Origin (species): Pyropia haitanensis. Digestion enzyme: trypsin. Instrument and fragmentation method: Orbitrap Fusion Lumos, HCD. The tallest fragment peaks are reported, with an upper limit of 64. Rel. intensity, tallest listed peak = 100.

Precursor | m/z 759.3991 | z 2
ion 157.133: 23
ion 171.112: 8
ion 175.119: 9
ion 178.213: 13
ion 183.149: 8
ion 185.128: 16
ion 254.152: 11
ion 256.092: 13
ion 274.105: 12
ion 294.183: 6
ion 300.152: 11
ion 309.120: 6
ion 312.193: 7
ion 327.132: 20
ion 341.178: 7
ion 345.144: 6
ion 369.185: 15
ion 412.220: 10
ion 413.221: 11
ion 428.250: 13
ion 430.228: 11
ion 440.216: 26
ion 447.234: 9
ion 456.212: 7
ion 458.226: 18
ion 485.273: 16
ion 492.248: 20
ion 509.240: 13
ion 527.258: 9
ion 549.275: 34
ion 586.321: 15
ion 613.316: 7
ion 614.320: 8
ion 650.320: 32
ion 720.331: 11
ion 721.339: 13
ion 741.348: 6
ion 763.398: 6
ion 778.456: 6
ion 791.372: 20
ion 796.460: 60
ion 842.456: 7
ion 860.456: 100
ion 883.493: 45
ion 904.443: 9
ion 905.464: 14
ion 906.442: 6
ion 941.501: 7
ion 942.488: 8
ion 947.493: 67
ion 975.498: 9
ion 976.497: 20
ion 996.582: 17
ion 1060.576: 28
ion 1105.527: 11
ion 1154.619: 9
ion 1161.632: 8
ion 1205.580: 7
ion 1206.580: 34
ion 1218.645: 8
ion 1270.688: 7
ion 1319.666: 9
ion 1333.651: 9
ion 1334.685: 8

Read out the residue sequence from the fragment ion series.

Precursor m/z 759.3991 at 2+ works out to 1516.784 Da neutral mass.

y ladder as read from the C-terminus, with water plus a proton (19.018) as the base:
y ion 492.248: +473.230 = a stretch that the mass alone does not identify
y ion 549.275: +57.027 = G
y ion 650.320: +101.045 = T
y ion 763.398: +113.078 = L/I
y ion 860.456: +97.058 = P
y ion 947.493: +87.037 = S
y ion 1060.576: +113.083 = L/I
y ion 1161.632: +101.056 = T
y ion 1218.645: +57.013 = G
Delta mass, final y ion to intact peptide (MH+): 299.15 = a gap consistent with L/I + W

Take a proton (1.007) as the start and read the b series from the N-terminus:
b2 185.128: +184.121 = a gap consistent with A + L/I
b3 300.152: +115.024 = D
b5 458.226: +158.074 = a gap consistent with A + S, or G + T

Together the steps give {184.121}DGTLSPLTG{473.230}, with each open stretch written as its mass. Each L may be isoleucine.

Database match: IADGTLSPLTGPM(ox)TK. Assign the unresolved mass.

IA weighs 184.121, for the gap of 184.121.
PM(ox)TK weighs 473.231, for the gap of 473.230.
Calculated mass 1516.781 Da; observed 1516.784 Da.

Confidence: 99%
Peak identities: {"860.46": "y8", "947.49": "y9", "796.46": "y8-CH4SO", "883.49": "y9-CH4SO", "549.28": "y5", "650.32": "y6", "1060.58": "y10", "440.22": "b5-H2O", "157.13": "a2", "492.25": "y4", "458.23": "b5", "185.13": "b2", "485.27": "y5-CH4SO", "586.32": "y6-CH4SO", "428.25": "y4-CH4SO", "256.09": "int DGT-H2O", "274.11": "int DGT", "300.15": "b3", "430.23": "a5", "1333.65": "y13", "1161.63": "y11", "1218.65": "y12", "312.19": "int PLT", "842.46": "y8-H2O", "763.40": "y7", "345.14": "int ADGT", "294.18": "int PLT-H2O"}